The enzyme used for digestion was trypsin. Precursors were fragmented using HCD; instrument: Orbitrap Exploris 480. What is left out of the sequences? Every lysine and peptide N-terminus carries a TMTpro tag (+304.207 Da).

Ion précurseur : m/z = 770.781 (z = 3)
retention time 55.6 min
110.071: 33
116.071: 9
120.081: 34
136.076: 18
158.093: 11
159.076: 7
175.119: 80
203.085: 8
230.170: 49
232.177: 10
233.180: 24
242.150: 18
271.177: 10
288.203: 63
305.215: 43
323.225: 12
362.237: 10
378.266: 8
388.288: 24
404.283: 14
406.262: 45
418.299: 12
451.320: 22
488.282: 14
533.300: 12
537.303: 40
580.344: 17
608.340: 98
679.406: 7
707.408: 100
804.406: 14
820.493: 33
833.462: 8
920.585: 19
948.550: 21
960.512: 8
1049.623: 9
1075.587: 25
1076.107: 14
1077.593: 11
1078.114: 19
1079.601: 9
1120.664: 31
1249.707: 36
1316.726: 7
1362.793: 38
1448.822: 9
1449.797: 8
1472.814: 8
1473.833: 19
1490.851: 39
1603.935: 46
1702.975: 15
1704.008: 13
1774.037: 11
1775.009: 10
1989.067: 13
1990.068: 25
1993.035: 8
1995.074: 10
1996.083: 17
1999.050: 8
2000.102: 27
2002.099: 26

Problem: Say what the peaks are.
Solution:
mz,ion
158.093,y1-NH3+
175.119,y1+
203.085,int MA
242.150,int LQ
271.177,y2-NH3+
288.203,y2+
305.215,whole tag
378.266,a1+
406.262,b1+
488.282,y4+
537.303,b2+
580.344,a3+
608.340,b3+
707.408,b4+
820.493,b5+
920.585,y5+
948.550,b6+
1049.623,y6+
1120.664,y7+
1249.707,y8+
1362.793,y9+
1473.833,y10-NH3+
1490.851,y10+
1603.935,y11+
1774.037,y13+

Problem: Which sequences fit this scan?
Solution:
- TMAVLQIEAEKAELR | 99%

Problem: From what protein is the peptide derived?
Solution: NADH dehydrogenase [ubiquinone] 1 beta subcomplex subunit 5, mitochondrial (NDUFB5, O43674), residues 136 to 150.

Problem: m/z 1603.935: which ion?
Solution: m/z 1603.935 is due to y11+, that is, the last 11 residues (LQIEAEKAELR), charge 1+.

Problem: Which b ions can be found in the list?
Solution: b1, b2, b3, b4, b5 and b6.